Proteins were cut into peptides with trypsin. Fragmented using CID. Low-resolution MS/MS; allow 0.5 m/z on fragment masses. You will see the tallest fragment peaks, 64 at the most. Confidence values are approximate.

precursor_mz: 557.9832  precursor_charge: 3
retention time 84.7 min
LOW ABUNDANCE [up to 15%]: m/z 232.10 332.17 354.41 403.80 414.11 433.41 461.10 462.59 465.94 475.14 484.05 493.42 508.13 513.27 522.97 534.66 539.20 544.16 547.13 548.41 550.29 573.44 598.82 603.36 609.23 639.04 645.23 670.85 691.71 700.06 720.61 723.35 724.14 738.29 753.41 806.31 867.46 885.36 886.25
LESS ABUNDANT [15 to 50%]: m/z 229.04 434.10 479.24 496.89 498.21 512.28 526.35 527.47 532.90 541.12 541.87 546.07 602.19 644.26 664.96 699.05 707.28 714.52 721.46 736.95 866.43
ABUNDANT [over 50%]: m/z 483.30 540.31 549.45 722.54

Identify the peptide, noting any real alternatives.
1. IDPSILGGLVVEFGQK, 0.99

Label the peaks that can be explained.
229.04: b2
332.17: y3
479.24: y4
483.30: b10 2+
532.90: b11 2+
670.85: b13 2+
707.28: y6
722.54: y14 2+
753.41: b8
806.31: y7
866.43: b9
867.46: b9 isotope

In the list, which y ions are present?
y3, y4, y6, y7 and y14.

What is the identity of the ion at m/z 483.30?
The peak at m/z 483.30 belongs to b10 2+, i.e. the first 10 residues (IDPSILGGLV), charge 2+.

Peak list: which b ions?
b2, b8, b9, b10, b11 and b13.

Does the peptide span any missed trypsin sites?
Zero.